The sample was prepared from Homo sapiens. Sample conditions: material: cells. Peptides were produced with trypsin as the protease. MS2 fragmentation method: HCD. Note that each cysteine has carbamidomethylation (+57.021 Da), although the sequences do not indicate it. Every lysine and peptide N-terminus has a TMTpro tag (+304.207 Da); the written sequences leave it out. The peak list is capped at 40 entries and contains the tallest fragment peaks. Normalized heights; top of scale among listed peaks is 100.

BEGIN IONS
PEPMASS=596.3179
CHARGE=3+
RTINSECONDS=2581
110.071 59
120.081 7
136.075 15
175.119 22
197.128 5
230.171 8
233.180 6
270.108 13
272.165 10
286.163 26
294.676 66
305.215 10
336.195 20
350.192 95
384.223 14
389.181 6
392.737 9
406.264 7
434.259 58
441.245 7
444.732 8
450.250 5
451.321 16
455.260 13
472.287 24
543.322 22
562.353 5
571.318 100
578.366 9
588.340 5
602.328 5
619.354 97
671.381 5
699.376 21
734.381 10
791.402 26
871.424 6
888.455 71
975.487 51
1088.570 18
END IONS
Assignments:
y1+ +R	175.119
y4+ +PSL	472.287
y5+ +F	619.354
y6+ +D	734.381
y7+ +G	791.402
y8+ +P	888.455
y8++	444.732
y9+ +S	975.487
y10+ +I	1088.570
b1+ +E	434.259
b2+ +H	571.318
b2++	286.163
b3+ +Q	699.376
b3++	350.192
b5++ +IS	450.250
y4-NH3+	455.260
y5-NH3+	602.328
y8-NH3+	871.424
b5-H2O++	441.245
a1+	406.264
a2+	543.322
a3+	671.381
internal-PGD	270.108
H immonium	110.071
F immonium	120.081
tag ion	305.215
Top hit: EHQISPGDFPSLR, confident, 99%
Mass error: -0.9 ppm | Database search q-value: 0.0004 | Source protein: EH domain-containing protein 1 (EHD1, Q9H4M9) | Protein positions: 345-357